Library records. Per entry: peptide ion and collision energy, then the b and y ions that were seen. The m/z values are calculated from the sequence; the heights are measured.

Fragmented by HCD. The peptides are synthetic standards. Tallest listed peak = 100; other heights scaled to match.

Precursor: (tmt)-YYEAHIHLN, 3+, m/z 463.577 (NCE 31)
Masse 133.061 Int. 55 <y1+>
Masse 246.145 Int. 10 <y2+>
Masse 317.177 Int. 7 <y5++>
Masse 352.696 Int. 7 <y6++>
Masse 383.204 Int. 16 <y3+>
Masse 393.234 Int. 37 <b1+>
Masse 447.221 Int. 97 <b5++>
Masse 496.288 Int. 9 <y4+>
Masse 503.763 Int. 29 <b6++>
Masse 556.297 Int. 47 <b2+>
Masse 572.293 Int. 54 <b7++>
Masse 628.835 Int. 6 <b8++>
Masse 633.347 Int. 5 <y5+>
Masse 685.339 Int. 86 <b3+>
Masse 704.384 Int. 4 <y6+>
Masse 756.377 Int. 100 <b4+>
Masse 893.435 Int. 91 <b5+>
Masse 1006.520 Int. 75 <b6+>

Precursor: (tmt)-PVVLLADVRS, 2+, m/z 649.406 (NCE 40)
Masse 262.151 Int. 24 <y2+>
Masse 361.219 Int. 100 <y3+>
Masse 426.291 Int. 63 <b2+>
Masse 525.360 Int. 84 <b3+>
Masse 638.444 Int. 90 <b4+>
Masse 660.367 Int. 11 <y6+>
Masse 751.528 Int. 33 <b5+>
Masse 773.452 Int. 33 <y7+>
Masse 822.565 Int. 12 <b6+>
Masse 872.520 Int. 27 <y8+>
Masse 937.592 Int. 41 <b7+>
Masse 971.588 Int. 15 <y9+>

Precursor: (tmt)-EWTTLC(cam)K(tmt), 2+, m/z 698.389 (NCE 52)
Masse 359.213 Int. 100 <b1+>
Masse 376.276 Int. 11 <y1+>
Masse 536.306 Int. 7 <y2+>
Masse 545.292 Int. 17 <b2+>
Masse 646.340 Int. 8 <b3+>
Masse 649.390 Int. 2 <y3+>
Masse 747.387 Int. 2 <b4+>

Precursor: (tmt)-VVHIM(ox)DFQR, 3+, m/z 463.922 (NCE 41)
Masse 175.119 Int. 21 <y1+>
Masse 283.187 Int. 15 <b3++>
Masse 303.178 Int. 4 <y2+>
Masse 329.239 Int. 64 <b1+>
Masse 339.729 Int. 2 <b4++>
Masse 413.246 Int. 1 <b5++>
Masse 428.307 Int. 100 <b2+>
Masse 450.246 Int. 34 <y3+>
Masse 470.760 Int. 2 <b6++>
Masse 565.273 Int. 11 <y4+>
Masse 565.366 Int. 27 <b3+>
Masse 712.308 Int. 3 <y5+>

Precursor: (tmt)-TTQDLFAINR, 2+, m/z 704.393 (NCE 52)
Masse 175.119 Int. 35 <y1+>
Masse 289.162 Int. 7 <y2+>
Masse 331.218 Int. 19 <b1+>
Masse 402.246 Int. 3 <y3+>
Masse 432.266 Int. 13 <b2+>
Masse 473.283 Int. 4 <y4+>
Masse 560.324 Int. 10 <b3+>
Masse 620.352 Int. 2 <y5+>
Masse 675.351 Int. 100 <b4+>
Masse 733.436 Int. 6 <y6+>
Masse 788.435 Int. 11 <b5+>
Masse 935.504 Int. 2 <b6+>

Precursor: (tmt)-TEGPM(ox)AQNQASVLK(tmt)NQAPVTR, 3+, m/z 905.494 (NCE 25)
Masse 175.119 Int. 33 <y1+>
Masse 460.260 Int. 67 <b2+>
Masse 472.288 Int. 67 <y4+>
Masse 785.426 Int. 33 <y7+>
Masse 965.527 Int. 33 <b14++>
Masse 1122.096 Int. 100 <b17++>
Masse 1128.110 Int. 100 <y19++>
Masse 1192.631 Int. 33 <y20++>
Masse 1270.681 Int. 33 <b20++>

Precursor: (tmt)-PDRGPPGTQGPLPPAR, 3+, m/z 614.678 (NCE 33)
Masse 175.119 Int. 57 <y1+>
Masse 220.634 Int. 9 <y4++>
Masse 299.679 Int. 17 <b3++>
Masse 325.703 Int. 4 <y6++>
Masse 328.190 Int. 17 <b4++>
Masse 343.209 Int. 9 <y3+>
Masse 440.262 Int. 48 <y4+>
Masse 442.250 Int. 22 <b2+>
Masse 453.753 Int. 9 <b7++>
Masse 504.277 Int. 9 <b8++>
Masse 568.307 Int. 35 <b9++>
Masse 594.330 Int. 17 <y12++>
Masse 596.817 Int. 48 <b10++>
Masse 598.351 Int. 9 <b3+>
Masse 645.344 Int. 13 <b11++>
Masse 650.398 Int. 26 <y6+>
Masse 700.891 Int. 35 <y14++>
Masse 701.886 Int. 100 <b12++>
Masse 707.420 Int. 39 <y7+>
Masse 750.412 Int. 13 <b13++>
Masse 834.457 Int. 26 <b15++>
Masse 835.478 Int. 22 <y8+>
Masse 1244.675 Int. 4 <y13+>

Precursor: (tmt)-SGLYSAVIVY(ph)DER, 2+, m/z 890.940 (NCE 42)
Masse 175.119 Int. 52 <y1+>
Masse 304.162 Int. 100 <y2+>
Masse 317.202 Int. 15 <b1+>
Masse 374.224 Int. 27 <b2+>
Masse 419.188 Int. 6 <y3+>
Masse 487.308 Int. 28 <b3+>
Masse 650.371 Int. 15 <b4+>
Masse 662.218 Int. 4 <y4+>
Masse 737.403 Int. 23 <b5+>
Masse 761.287 Int. 4 <y5+>
Masse 808.440 Int. 39 <b6+>
Masse 874.371 Int. 7 <y6+>
Masse 907.509 Int. 29 <b7+>
Masse 973.439 Int. 3 <y7+>
Masse 1020.593 Int. 7 <b8+>
Masse 1131.508 Int. 5 <y9+>
Masse 1294.572 Int. 4 <y10+>
Masse 1464.677 Int. 4 <y12+>

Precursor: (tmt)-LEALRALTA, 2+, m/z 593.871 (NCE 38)
Masse 191.103 Int. 79 <y2+>
Masse 304.187 Int. 3 <y3+>
Masse 343.254 Int. 100 <b1+>
Masse 406.763 Int. 97 <b5++>
Masse 442.282 Int. 28 <b6++>
Masse 472.297 Int. 66 <b2+>
Masse 498.824 Int. 38 <b7++>
Masse 531.325 Int. 10 <y5+>
Masse 543.334 Int. 76 <b3+>
Masse 549.348 Int. 52 <b8++>
Masse 644.409 Int. 17 <y6+>
Masse 656.418 Int. 52 <b4+>
Masse 715.446 Int. 55 <y7+>
Masse 812.519 Int. 3 <b5+>
Masse 844.489 Int. 93 <y8+>